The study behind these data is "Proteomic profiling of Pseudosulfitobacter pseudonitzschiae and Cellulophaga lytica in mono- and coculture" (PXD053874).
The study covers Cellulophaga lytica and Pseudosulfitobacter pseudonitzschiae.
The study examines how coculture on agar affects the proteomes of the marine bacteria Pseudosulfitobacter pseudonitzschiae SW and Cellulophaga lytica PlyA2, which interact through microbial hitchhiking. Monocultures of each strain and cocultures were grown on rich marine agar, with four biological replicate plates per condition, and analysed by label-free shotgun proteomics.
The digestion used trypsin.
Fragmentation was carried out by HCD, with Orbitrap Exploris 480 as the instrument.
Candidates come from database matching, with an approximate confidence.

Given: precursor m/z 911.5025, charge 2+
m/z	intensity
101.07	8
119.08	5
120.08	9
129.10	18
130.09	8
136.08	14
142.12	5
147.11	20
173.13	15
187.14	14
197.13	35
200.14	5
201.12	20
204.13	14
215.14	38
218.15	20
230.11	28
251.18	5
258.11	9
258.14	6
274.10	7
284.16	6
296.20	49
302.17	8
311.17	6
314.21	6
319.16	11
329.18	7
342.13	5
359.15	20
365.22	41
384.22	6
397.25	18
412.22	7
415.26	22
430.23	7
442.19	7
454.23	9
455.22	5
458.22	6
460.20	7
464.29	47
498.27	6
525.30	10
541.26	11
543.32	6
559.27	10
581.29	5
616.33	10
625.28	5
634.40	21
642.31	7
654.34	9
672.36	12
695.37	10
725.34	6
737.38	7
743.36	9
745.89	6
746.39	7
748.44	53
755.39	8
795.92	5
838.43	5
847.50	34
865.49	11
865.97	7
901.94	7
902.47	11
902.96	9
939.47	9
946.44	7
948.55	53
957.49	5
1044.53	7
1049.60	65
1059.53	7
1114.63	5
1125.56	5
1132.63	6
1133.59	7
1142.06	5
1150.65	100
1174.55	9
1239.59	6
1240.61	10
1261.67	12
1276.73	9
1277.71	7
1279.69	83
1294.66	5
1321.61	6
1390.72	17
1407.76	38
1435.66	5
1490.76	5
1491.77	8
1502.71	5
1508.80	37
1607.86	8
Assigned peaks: 147.11 [y1], 218.15 [y2], 365.22 [y3], 464.29 [y4], 634.40 [y6], 748.44 [y7], 847.50 [y8], 948.55 [y9], 1049.60 [y10], 525.30 [y10 2+], 1150.65 [y11], 1279.69 [y12], 1407.76 [y13], 1508.80 [y14], 1607.86 [y15], 215.14 [b2], 314.21 [b3], 415.26 [b4], 543.32 [b5], 672.36 [b6], 129.10 [y1-H2O], 130.09 [y1-NH3], 200.14 [y2-H2O], 201.12 [y2-NH3], 1132.63 [y11-H2O], 1261.67 [y12-H2O], 1390.72 [y13-NH3], 695.37 [y13-H2O 2+], 1491.77 [y14-NH3], 745.89 [y14-H2O 2+], 746.39 [y14-NH3 2+], 795.92 [y15-NH3 2+], 197.13 [b2-H2O], 296.20 [b3-H2O], 397.25 [b4-H2O], 654.34 [b6-H2O], 755.39 [b7-H2O], 957.49 [b9-H2O], 187.14 [a2], 230.11 [internal TQ], 258.11 [internal QE], 284.16 [internal TVT-H2O], 302.17 [internal TVT], 311.17 [internal VTQ-H2O], 329.18 [internal VTQ], 359.15 [internal TQE], 384.22 [internal VNGI], 430.23 [internal TVTQ], 458.22 [internal VTQE], 460.20 [internal TQET], 101.07 [Q immonium], 120.08 [F immonium]
Proposed sequence: ITVTQETTTVNGIVFAK [99%]
Cleavages seen: 14 of 16 | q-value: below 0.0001 | Neutral mass: 1820.990 Da